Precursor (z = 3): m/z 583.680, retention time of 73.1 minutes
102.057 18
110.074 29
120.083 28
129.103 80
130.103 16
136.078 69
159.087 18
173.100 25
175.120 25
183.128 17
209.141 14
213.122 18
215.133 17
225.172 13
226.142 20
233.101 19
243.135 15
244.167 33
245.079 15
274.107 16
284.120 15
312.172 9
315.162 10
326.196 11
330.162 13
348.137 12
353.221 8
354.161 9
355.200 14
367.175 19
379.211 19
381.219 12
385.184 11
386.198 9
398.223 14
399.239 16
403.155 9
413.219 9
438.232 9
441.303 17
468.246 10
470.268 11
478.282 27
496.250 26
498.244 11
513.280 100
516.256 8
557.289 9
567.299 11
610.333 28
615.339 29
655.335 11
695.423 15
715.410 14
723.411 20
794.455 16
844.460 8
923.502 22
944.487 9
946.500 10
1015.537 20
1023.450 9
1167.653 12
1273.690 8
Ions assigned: 102.057 immonium E, 129.103 y1-H2O, 244.167 y2, 355.200 y3-H2O, 496.250 b4-NH3, 513.280 b4, 610.333 b5, 695.423 a6, 723.411 b6, 794.455 b7, 923.502 b8
Candidate: RLQDPLAELVKIEPK, fairly confident
Molecular formula: C79H137N21O23
Calculated monoisotopic mass: 1748.0196 Da
Intensity explained: 31%
Cleavages seen: 6 of 14
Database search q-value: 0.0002
From protein: Predicted RNA binding protein, contains S1 domain (Cgl2043, Q8NNY4)
Residues: 440-454
Protein's organism: Corynebacterium glutamicum
Order not shown by the fragments: R1-D4, L9-E13, P14-K15

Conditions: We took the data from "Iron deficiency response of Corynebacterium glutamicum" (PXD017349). Species sampled: Corynebacterium glutamicum ATCC 13032. The sample: strain: ATCC 13032; genotype: wild type; material: cells; medium: glucose minimal medium; time: late exponential phase; treatment: regular iron; dose: 36 µM iron. The sample was digested using trypsin. Instrument used: TripleTOF 6600.